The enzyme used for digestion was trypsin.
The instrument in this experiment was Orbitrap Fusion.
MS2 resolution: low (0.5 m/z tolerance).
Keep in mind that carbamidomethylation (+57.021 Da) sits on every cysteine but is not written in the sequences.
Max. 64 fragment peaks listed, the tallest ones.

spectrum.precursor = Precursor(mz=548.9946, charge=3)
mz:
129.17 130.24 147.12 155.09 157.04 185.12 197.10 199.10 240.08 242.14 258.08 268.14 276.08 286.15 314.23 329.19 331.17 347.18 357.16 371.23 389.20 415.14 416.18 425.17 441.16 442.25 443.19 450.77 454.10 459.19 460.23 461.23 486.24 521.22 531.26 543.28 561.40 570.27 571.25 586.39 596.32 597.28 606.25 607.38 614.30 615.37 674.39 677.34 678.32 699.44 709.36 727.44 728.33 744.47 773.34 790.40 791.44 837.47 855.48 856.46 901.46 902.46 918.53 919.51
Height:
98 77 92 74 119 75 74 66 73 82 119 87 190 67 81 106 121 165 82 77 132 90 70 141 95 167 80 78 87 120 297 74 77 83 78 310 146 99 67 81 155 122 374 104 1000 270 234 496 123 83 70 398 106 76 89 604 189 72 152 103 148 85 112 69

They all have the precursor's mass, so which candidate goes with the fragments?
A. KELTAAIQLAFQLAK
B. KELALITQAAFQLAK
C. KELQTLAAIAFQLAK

A
The b and y ions that match come to 15 for A, 9 for B and 11 for C.

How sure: 99%
Ion assignments: 147.12 is y1 | 240.08 is b2-18 | 258.08 is b2 | 331.17 is y3 | 371.23 is b3 | 442.25 is y4-17 | 450.77 is y8-18^2 | 459.19 is y4 | 460.23 is y8^2 | 596.32 is b6-18 | 606.25 is y5 | 607.38 is y5+i | 614.30 is b6 | 615.37 is b6+i | 677.34 is y6 | 678.32 is y6+i | 709.36 is b7-18 | 727.44 is b7 | 728.33 is b7+i | 790.40 is y7 | 791.44 is y7+i | 837.47 is b8-18 | 855.48 is b8 | 856.46 is b8+i | 901.46 is y8-17 | 902.46 is y8-17+i | 918.53 is y8 | 919.51 is y8+i